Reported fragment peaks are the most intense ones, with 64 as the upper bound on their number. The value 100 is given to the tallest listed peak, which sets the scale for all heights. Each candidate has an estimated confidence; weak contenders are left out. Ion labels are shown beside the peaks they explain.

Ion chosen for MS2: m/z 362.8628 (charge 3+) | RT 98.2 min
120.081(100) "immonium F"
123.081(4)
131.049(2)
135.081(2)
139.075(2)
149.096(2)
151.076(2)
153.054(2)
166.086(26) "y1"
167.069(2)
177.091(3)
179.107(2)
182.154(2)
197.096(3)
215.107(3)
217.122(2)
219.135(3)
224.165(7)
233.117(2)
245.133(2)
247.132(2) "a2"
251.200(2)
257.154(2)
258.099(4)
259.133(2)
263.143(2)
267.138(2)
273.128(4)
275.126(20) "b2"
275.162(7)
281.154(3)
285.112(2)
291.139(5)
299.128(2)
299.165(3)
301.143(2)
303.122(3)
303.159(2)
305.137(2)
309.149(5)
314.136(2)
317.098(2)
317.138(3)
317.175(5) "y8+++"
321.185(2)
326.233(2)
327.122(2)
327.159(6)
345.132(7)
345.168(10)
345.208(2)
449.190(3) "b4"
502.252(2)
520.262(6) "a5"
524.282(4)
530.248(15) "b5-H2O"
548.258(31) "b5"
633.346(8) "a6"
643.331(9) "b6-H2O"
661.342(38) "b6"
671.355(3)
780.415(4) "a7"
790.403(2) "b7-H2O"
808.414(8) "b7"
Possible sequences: {"HHSSVIFIF": 0.99}
Calculated monoisotopic mass: 1085.5658 Da | Precursor mass error: +0.7 ppm | Backbone bonds with an ion: 7 of 8 | From protein: CD109 antigen (CD109, Q6YHK3) | Observed mass: 1085.567 Da

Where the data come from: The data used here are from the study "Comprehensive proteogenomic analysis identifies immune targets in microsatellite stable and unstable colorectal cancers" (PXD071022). The biological material was derived from Homo sapiens. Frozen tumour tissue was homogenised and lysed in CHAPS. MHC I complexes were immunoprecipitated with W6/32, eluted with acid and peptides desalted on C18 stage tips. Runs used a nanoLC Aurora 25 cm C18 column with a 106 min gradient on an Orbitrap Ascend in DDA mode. Recorded for this sample: material: primary tumor tissue (colon); clinical group: colorectal adenocarcinoma; extract: HLA class I peptides (W6/32 immunoprecipitation). The peptides were analyzed without enzymatic digestion. Instrument = Orbitrap Ascend.